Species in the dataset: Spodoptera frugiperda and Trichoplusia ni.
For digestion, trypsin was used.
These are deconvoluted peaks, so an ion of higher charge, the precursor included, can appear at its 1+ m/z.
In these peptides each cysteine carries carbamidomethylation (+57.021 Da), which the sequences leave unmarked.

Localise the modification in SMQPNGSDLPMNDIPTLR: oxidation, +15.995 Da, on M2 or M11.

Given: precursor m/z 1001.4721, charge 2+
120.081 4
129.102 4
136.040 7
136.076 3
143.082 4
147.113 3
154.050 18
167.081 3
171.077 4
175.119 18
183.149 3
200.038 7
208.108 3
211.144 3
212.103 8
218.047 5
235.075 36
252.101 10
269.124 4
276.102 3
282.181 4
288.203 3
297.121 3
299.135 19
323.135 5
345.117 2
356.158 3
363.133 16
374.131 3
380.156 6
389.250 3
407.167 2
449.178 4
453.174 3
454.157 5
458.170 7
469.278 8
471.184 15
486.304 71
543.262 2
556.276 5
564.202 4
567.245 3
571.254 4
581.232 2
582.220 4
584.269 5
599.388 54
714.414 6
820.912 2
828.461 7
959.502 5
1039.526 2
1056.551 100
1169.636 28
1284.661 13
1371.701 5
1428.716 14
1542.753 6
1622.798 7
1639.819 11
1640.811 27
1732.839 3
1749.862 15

When tested against b2 at 235.075, y9 at 1056.551 and y10 at 1169.636, the placement at M2 holds and the placement at M11 does not. Site: M2. Peptide: SM[Oxidation]QPNGSDLPMNDIPTLR.

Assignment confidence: 0.99
Peak identities: [(175.119, "y1"), (288.203, "y2"), (389.250, "y3"), (486.304, "y4"), (599.388, "y5"), (714.414, "y6"), (828.461, "y7"), (959.502, "y8"), (1056.551, "y9"), (1169.636, "y10"), (1284.661, "y11"), (1371.701, "y12"), (1428.716, "y13"), (1542.753, "y14"), (1639.819, "y15"), (235.075, "b2"), (363.133, "b3"), (469.278, "y4-NH3"), (1039.526, "y9-NH3"), (1622.798, "y15-NH3"), (1749.862, "y16-H2O"), (171.077, "b2-CH4SO"), (299.135, "b3-CH4SO"), (183.149, "internal LP-CO"), (211.144, "internal LP"), (212.103, "internal PN"), (269.124, "internal PNG"), (276.102, "internal M[Oxidation]Q"), (356.158, "internal PNGS"), (374.131, "internal NGSD"), (458.170, "internal PMND"), (471.184, "internal PNGSD"), (571.254, "internal PMNDI"), (584.269, "internal PNGSDL")]